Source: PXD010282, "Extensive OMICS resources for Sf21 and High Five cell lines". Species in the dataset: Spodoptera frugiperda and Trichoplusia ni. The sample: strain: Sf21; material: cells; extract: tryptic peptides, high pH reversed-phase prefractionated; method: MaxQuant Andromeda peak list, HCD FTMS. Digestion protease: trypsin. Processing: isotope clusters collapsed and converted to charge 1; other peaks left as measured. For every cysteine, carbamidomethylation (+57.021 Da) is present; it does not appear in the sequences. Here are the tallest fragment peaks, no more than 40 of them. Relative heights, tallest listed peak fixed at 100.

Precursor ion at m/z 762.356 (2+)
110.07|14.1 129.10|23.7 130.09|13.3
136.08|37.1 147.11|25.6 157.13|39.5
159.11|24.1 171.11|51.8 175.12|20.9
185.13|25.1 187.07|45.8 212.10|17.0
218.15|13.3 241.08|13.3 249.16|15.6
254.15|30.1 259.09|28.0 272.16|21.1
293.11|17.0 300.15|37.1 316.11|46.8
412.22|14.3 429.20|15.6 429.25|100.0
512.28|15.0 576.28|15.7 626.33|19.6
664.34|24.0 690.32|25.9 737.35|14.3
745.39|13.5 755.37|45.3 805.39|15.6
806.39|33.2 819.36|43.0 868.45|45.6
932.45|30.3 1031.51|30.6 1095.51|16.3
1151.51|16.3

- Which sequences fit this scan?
  LGEEYIENM(ox)PNAK [almost certain, 99%]

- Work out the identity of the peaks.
  y1-H2O 129.10 | y1-NH3 130.09 | Imm-Y 136.08 | y1 147.11 | b2 171.11 | internal-GE 187.07 | internal-PN 212.10 | y2 218.15 | internal-EE-H2O 241.08 | internal-EE 259.09 | a3 272.16 | internal-EY 293.11 | b3 300.15 | internal-GEE 316.11 | y4-NH3 412.22 | b4 429.20 | y4 429.25 | y5-CH4SO 512.28 | y5 576.28 | y6-CH4SO 626.33 | y6 690.32 | y7-CH4SO 755.37 | y7 819.36 | y8-CH4SO 868.45 | y8 932.45 | y9-CH4SO 1031.51 | y9 1095.51

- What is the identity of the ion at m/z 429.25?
  m/z 429.25 corresponds to y4, i.e. the last 4 residues (PNAK), charge 1+.

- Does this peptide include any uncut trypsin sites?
  The peptide contains none.

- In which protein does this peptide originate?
  SFRICE_000133 (SFRICE_000133, A0A2H1W239, Spodoptera frugiperda), residues 64 to 76; number of other genes with the same peptide: 1.